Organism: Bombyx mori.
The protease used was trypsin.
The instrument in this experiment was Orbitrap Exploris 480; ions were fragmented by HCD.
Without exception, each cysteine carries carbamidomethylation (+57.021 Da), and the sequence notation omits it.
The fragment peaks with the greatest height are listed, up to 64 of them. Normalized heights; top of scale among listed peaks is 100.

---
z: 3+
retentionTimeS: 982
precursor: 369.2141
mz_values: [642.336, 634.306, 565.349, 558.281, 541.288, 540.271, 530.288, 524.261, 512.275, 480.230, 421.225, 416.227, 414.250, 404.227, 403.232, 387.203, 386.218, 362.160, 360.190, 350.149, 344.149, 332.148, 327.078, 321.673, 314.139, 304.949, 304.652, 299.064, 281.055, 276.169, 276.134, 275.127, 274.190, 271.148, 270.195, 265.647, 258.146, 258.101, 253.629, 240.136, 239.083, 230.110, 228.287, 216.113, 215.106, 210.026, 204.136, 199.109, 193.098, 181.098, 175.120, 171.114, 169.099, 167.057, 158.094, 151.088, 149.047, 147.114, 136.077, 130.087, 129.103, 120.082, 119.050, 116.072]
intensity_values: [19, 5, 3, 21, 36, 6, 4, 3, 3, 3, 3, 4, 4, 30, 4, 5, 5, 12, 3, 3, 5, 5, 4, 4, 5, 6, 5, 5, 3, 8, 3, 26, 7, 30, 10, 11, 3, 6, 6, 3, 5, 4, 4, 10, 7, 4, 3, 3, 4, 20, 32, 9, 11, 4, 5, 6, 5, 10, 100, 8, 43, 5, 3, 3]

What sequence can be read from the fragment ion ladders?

The precursor m/z of 369.2141 at charge 3+ translates to a neutral mass of 1104.620 Da.

Reading from the C-terminal end, the y series starts at water plus a proton (19.018):
y1 175.120: +156.102 = R
y2 276.169: +101.049 = T
y3 404.227: +128.058 = Q
y4 541.288: +137.061 = H
y5 642.336: +101.048 = T
Taking the last y ion from MH+ leaves 463.29 = residues not identified by this step

b ladder from the N-terminus, baseline proton = 1.007:
b2 270.195: +269.188 = a gap (could be L/I + R, in either order)
b? 565.349: +295.154 = residues not identified by this step

The complement of y 642.336 lies 194.10 from b 270.195: possibly P + P

Sequence with mass gaps: <269.188><194.10>THQTR.

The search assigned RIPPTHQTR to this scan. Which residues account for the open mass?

269.188 = RI (calculated 269.185)
194.10 = PP (calculated 194.106)
Whole peptide: calculated 1104.615 Da, measured 1104.620.

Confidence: confident, 99%
Peaks accounted for: 175.120 y_1; 276.169 y_2; 404.227 y_3; 541.288 y_4; 271.148 y_4(2+); 642.336 y_5; 321.673 y_5(2+); 270.195 b_2; 565.349 b_5; 158.094 y_1-NH3; 386.218 y_3-H2O; 387.203 y_3-NH3; 524.261 y_4-NH3